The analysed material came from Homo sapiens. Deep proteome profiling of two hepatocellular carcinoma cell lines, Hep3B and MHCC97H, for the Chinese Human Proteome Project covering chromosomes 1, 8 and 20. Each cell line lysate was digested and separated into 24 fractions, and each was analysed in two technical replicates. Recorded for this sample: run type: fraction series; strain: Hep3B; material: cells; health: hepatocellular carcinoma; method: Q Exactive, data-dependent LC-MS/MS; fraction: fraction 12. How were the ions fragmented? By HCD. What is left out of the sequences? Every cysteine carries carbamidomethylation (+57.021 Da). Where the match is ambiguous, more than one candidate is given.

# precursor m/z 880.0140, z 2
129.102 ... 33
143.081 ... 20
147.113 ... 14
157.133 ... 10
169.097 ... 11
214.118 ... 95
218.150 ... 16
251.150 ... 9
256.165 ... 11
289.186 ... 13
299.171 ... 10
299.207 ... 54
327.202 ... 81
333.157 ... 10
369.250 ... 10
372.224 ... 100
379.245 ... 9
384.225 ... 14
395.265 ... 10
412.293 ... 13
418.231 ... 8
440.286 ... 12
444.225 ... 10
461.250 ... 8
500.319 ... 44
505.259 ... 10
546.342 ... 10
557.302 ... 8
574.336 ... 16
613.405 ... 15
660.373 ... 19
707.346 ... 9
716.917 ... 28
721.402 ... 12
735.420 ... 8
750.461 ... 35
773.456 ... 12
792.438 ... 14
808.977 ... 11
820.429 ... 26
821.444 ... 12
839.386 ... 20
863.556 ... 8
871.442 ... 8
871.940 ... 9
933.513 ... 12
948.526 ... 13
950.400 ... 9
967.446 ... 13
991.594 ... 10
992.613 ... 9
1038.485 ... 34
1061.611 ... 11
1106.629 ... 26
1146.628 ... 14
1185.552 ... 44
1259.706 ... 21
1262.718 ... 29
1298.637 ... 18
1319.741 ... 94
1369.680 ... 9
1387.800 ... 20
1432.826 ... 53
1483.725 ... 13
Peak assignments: y1 at 147.113, y2 at 218.150, y4 at 372.224, y5 at 500.319, y6 at 613.405, y7 at 750.461, y10 at 1106.629, y12 at 1262.718, y13 at 1319.741, y13++ at 660.373, y14 at 1432.826, y14++ at 716.917, y15++ at 773.456, y16++ at 808.977, b2 at 143.081, b3 at 214.118, b4 at 327.202, b5 at 440.286, b12 at 1146.628, b13 at 1259.706, b14 at 1387.800, y1-H2O at 129.102, a4 at 299.207, a5 at 412.293, internal IH at 251.150, internal AAI at 256.165, internal AAIL at 369.250, internal HIK at 379.245
Shortlist:
1) AAAILGGVDQIHIKPGAK	99%
Mods: none | Chemical formula: C79H135N23O22 | Monoisotopic mass: 1758.0152 Da | Backbone bonds with an ion: 12 of 17 | Taxon: Homo sapiens
Likely interfering peptide: KFNALFAQGNYSEAAK (2+), giving y3 at 289.186, y4 at 418.231, b4 at 461.250, y5 at 505.259, b5 at 574.336, b6 at 721.402, b7 at 792.438, y8 at 839.386, y9 at 967.446, y10 at 1038.485, y11 at 1185.552, y12 at 1298.637, y13 at 1369.680, y14 at 1483.725